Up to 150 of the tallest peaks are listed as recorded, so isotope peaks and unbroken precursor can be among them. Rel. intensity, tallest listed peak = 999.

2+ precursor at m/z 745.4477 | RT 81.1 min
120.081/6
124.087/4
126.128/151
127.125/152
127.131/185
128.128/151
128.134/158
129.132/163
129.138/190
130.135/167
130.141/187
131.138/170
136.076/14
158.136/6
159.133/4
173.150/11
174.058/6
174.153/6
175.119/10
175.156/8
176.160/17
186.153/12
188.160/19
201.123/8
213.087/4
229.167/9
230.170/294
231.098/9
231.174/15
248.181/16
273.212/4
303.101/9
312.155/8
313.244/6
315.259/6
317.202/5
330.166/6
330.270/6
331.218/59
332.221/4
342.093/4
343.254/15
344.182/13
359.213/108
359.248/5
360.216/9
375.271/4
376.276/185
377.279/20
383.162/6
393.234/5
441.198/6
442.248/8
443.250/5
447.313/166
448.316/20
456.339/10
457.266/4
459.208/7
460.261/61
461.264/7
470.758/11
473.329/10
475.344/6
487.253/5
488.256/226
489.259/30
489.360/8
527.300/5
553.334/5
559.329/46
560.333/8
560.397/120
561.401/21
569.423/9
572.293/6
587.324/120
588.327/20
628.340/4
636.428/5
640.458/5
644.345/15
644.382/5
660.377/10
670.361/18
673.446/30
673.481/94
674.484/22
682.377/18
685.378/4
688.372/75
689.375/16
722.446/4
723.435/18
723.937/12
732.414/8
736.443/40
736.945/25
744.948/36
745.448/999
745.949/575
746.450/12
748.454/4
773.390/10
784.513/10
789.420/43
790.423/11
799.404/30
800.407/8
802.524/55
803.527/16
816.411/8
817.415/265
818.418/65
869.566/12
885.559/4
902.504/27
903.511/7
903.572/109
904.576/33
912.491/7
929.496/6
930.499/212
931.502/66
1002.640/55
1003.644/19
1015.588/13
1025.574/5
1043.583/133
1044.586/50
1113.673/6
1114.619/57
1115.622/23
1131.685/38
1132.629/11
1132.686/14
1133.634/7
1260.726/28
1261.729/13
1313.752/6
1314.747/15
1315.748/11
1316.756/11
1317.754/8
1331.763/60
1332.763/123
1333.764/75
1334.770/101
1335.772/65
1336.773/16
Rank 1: (tmt)-EEVTELLAK(tmt)
P(correct): 99%
Formula: C61[13C]8H118N12[15N]2O21; Calculated mass: 1488.8805 Da; Explained intensity: 86%; Bond coverage: 8 of 8; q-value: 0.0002; Protein match: Glutamate--cysteine ligase (Gclc, Q9W3K5); Location: 129-137; Protein's organism: Drosophila melanogaster; Precursor neutral mass: 1488.881 Da; Order not fixed by the main ion series: none
Ions assigned:
376.28,y(1) +K(tmt)
447.31,y(2) +A
560.40,y(3) +L
673.48,y(4) +L
802.52,y(5) +E
903.57,y(6) +T
1002.64,y(7) +V
1131.69,y(8) +E
359.21,b(1) +(tmt)-E
488.26,b(2) +E
587.32,b(3) +V
688.37,b(4) +T
817.42,b(5) +E
930.50,b(6) +L
1043.58,b(7) +L
1114.62,b(8) +A
359.25,y(1)-NH3
784.51,y(5)-H2O
885.56,y(6)-H2O
1113.67,y(8)-H2O
670.36,b(4)-H2O
799.40,b(5)-H2O
912.49,b(6)-H2O
1025.57,b(7)-H2O
331.22,a(1)
460.26,a(2)
559.33,a(3)
660.38,a(4)
789.42,a(5)
902.50,a(6)
1015.59,a(7)
736.44,parent-H2O^2+
745.45,parent^2+
201.12,int(VT)
213.09,int(TE-H2O)
231.10,int(TE)
312.16,int(EVT-H2O)
330.17,int(EVT)
344.18,int(TEL)
443.25,int(VTEL)
457.27,int(TELL)
459.21,int(EVTE)
230.17,whole tag
126.13,tag reporter
127.13,tag reporter
127.13,tag reporter
128.13,tag reporter
128.13,tag reporter
129.13,tag reporter
129.14,tag reporter
130.14,tag reporter
130.14,tag reporter
131.14,tag reporter
231.17,whole tag M+1
332.22,a(1) M+1
360.22,b(1) M+1
377.28,y(1) M+1
448.32,y(2) M+1
461.26,a(2) M+1
489.26,b(2) M+1
560.33,a(3) M+1
561.40,y(3) M+1
588.33,b(3) M+1
674.48,y(4) M+1
689.38,b(4) M+1
736.95,parent-H2O^2+ M+1
745.95,parent^2+ M+1
746.45,parent^2+ M+2
790.42,a(5) M+1
800.41,b(5)-H2O M+1
803.53,y(5) M+1
818.42,b(5) M+1
903.51,a(6) M+1
904.58,y(6) M+1
931.50,b(6) M+1
1003.64,y(7) M+1
1044.59,b(7) M+1
1115.62,b(8) M+1
1132.69,y(8) M+1

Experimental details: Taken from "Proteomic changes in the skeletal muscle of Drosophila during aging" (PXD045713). organism=Drosophila melanogaster. Conditions of this sample: run type: fraction series; strain: w1118; material: thorax (skeletal muscle), male; mixed conditions: age 1 week and 8 weeks; fraction: 13. Digestion of the proteins employed trypsin. Acquisition details: instrument Orbitrap Fusion, fragmentation HCD.